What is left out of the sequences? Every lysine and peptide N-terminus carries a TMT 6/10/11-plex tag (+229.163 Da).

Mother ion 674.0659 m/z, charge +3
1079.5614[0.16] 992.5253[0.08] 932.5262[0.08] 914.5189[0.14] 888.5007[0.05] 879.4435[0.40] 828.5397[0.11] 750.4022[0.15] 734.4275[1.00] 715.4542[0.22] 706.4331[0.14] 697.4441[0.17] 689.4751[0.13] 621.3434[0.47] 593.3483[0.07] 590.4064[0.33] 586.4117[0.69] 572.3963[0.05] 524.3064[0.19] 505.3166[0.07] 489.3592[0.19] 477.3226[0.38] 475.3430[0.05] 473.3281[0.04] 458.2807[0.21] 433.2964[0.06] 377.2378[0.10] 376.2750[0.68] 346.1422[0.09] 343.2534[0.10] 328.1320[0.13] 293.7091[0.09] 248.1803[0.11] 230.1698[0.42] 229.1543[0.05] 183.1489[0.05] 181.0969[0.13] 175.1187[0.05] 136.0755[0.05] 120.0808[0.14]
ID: LDYIPTM(ox)IIEPLK
Confidence in the match: 0.99
Formula: C89[13C]8H160N16[15N]2O25S; Calculated monoisotopic mass: 2019.1732 Da; Error: +1.3 ppm; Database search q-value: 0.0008; Order not fixed by the main ion series: P5-T6
Fragment annotation: b(4) 734.4275; y(3) 586.4117; y(1) 376.2750; b(3) 621.3434; tag ion 230.1698; y(4) 715.4542; b(2) 458.2807; y(2) 489.3592; y(4)-H2O 697.4441; b(7) 1079.5614; b(6)-H2O 914.5189; a(4) 706.4331; internal PTM(ox)-H2O 328.1320; y(5) 828.5397; b(1) 343.2534; y(3)^2 293.7091; internal PTM(ox) 346.1422; b(6) 932.5262; a(3) 593.3483; Imm-Y 136.0755

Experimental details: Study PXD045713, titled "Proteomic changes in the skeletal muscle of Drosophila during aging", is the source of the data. In terms of species, the sample is from Drosophila melanogaster. Recorded for this sample: run type: fraction series; strain: w1118; material: thorax (skeletal muscle), male; mixed conditions: age 1 week and 8 weeks; fraction: 8. Protease: trypsin. MS2 spectra: HCD, acquired on Orbitrap Fusion.